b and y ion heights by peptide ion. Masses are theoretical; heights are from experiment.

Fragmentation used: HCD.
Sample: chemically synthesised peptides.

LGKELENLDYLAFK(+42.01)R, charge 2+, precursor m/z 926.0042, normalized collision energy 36
175.119 37 y1
299.208 9 b3
428.250 61 b4
492.293 15 y3
541.334 12 b5
563.330 24 y4
676.414 30 y5
839.477 100 y6
954.504 61 y7
1067.588 47 y8
1181.631 77 y9
1310.674 60 y10
1423.758 47 y11
1552.801 27 y12

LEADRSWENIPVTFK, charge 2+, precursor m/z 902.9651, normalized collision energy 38
147.113 62 y1
243.134 18 b2
294.181 45 y2
314.171 3 b3
395.229 49 y3
494.230 3 b8^2
551.252 13 b9^2
585.299 12 b5
591.350 41 y5
607.794 2 b10^2
858.410 7 b7
987.453 33 b8
1101.496 100 b9
1214.580 34 b10
1311.633 3 b11
1410.701 7 b12
1511.749 3 b13

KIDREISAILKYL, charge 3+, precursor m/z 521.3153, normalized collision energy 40
132.102 47 y1
242.186 94 b2
257.161 6 b4^2
295.165 100 y2
321.682 12 b5^2
378.224 6 b6^2
421.740 12 b7^2
423.260 35 y3
457.259 65 b8^2
513.801 35 b9^2
536.344 18 y4
570.343 12 b10^2
642.357 18 b5
755.441 18 b6
842.473 12 b7
913.510 88 b8
1026.594 82 b9
1139.678 41 b10

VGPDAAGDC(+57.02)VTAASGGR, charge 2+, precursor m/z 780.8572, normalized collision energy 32
157.097 2 b2
175.119 2 y1
289.162 7 y3
369.177 6 b4
376.194 13 y4
440.214 6 b5
447.231 13 y5
511.251 5 b6
518.268 14 y6
619.316 28 y7
683.299 2 b8
702.812 38 y15^2
718.384 13 y8
731.323 13 y16^2
843.330 2 b9
878.415 34 y9
942.399 2 b10
993.442 20 y10
1050.463 100 y11
1121.500 69 y12
1192.537 28 y13
1307.564 14 y14
1404.617 2 y15
1461.639 3 y16

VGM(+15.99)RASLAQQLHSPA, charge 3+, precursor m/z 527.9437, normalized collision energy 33
157.097 14 b2
187.108 100 y2
274.140 33 y3
309.655 16 b6^2
366.197 18 b7^2
401.716 12 b8^2
411.199 25 y4
465.745 17 b9^2
524.283 24 y5
529.774 11 b10^2
618.303 55 b6
652.341 35 y6
654.846 10 b12^2
698.362 26 b13^2
731.387 86 b7
741.878 18 y14^2
780.400 24 y7
802.424 69 b8
851.437 22 y8
930.483 22 b9
1171.625 9 b11

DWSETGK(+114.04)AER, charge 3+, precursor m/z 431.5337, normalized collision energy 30
175.119 28 y1
302.114 32 b2
304.162 22 y2
309.172 15 y4^2
337.683 15 y5^2
375.199 83 y3
388.206 46 y6^2
389.146 3 b3
452.728 2 y7^2
496.244 14 y8^2
617.337 27 y4
674.358 68 y5
775.406 100 y6
904.448 6 y7
991.480 2 y8

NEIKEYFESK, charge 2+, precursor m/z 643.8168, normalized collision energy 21
147.113 15 y1
234.145 100 y2
244.093 82 b2
357.177 52 b3
363.187 10 y3
465.732 2 y7^2
485.272 3 b4
510.256 11 y4
522.274 77 y8^2
527.248 3 b8^2
570.764 2 b9^2
586.795 16 y9^2
614.314 13 b5
673.319 21 y5
777.378 6 b6
802.362 38 y6
924.446 5 b7
930.457 53 y7
1043.541 36 y8
1053.489 35 b8
1140.521 6 b9

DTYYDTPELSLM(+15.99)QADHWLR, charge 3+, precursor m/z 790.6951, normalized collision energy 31
175.119 37 y1
217.082 47 b2
288.203 21 y2
380.145 32 b3
474.282 21 y3
543.209 11 b4
611.341 42 y4
636.811 16 y10^2
693.353 21 y11^2
726.368 21 y5
797.405 32 y6
806.401 100 y13^2
856.925 37 y14^2
914.438 26 y15^2
925.464 32 y7
995.970 21 y16^2
1072.499 32 y8
1185.583 11 y9
1272.615 37 y10
1385.699 11 y11

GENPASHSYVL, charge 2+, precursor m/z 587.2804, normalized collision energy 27
132.102 65 y1
187.071 53 b2
231.170 54 y2
301.114 28 b3
394.234 1 y3
398.167 3 b4
437.227 24 y8^2
472.199 34 b9^2
494.248 17 y9^2
521.733 42 b10^2
556.236 2 b6
618.325 5 y5
693.295 6 b7
705.357 9 y6
776.394 6 y7
780.327 13 b8
873.446 85 y8
943.390 100 b9
987.489 20 y9
1042.459 70 b10

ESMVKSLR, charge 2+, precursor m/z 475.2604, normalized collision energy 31
175.119 22 y1
217.082 16 b2
252.169 6 y4^2
288.203 7 y2
301.703 13 y5^2
348.122 14 b3
367.223 24 y6^2
375.235 57 y3
410.739 44 y7^2
503.330 100 y4
602.398 55 y5
733.439 24 y6
775.402 1 b7
820.471 6 y7

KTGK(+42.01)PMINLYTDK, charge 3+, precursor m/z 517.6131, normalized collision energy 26
147.113 17 y1
229.142 7 b4^2
262.140 8 y2
277.668 55 b5^2
320.171 2 y5^2
343.189 14 b6^2
363.187 23 y3
399.731 10 b7^2
433.735 5 y7^2
456.752 8 b8^2
457.277 63 b4
513.294 6 b9^2
526.251 60 y4
547.781 22 y9^2
554.330 6 b5
639.335 32 y5
685.370 89 b6
753.378 100 y6
798.454 21 b7
866.462 33 y7
912.497 18 b8
997.502 3 y8
1094.555 5 y9